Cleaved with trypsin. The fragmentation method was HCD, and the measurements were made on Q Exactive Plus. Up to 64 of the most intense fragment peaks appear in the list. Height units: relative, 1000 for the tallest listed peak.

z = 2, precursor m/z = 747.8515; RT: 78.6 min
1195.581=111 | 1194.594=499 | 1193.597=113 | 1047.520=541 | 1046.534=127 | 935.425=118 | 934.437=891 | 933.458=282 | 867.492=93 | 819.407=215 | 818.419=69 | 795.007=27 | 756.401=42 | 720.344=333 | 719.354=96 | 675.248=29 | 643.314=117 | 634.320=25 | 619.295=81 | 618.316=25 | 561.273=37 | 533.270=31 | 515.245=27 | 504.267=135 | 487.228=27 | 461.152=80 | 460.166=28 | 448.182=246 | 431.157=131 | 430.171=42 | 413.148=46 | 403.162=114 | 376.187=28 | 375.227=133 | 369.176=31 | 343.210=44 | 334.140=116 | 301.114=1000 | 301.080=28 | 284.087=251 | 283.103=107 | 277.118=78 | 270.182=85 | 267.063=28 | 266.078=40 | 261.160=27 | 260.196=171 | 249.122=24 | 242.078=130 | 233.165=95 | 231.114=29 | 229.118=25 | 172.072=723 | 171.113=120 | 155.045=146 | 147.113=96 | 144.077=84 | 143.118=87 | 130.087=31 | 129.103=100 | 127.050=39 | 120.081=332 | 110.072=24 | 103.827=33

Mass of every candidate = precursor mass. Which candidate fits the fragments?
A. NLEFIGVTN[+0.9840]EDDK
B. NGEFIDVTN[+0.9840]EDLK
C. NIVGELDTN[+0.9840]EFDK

Final answer: B, NGEFIDVTN[+0.9840]EDLK.

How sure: near certain
Annotation:
120.08	immonium F
129.10	y1-H2O
130.09	y1-NH3
144.08	a2
147.11	y1
155.05	b2-NH3
172.07	b2
229.12	ID internal
233.17	FI-CO internal
249.12	EF-CO internal
260.20	y2
261.16	FI internal
277.12	EF internal
283.10	b3-H2O
284.09	b3-NH3
301.11	b3
334.14	GEF internal
375.23	y3
376.19	FID internal
430.17	b4-H2O
431.16	b4-NH3
448.18	b4
461.15	TN[+0.9840]ED internal
504.27	y4
533.27	a5
561.27	b5
619.30	y5
720.34	y6
819.41	y7
934.44	y8
1047.52	y9
1194.59	y10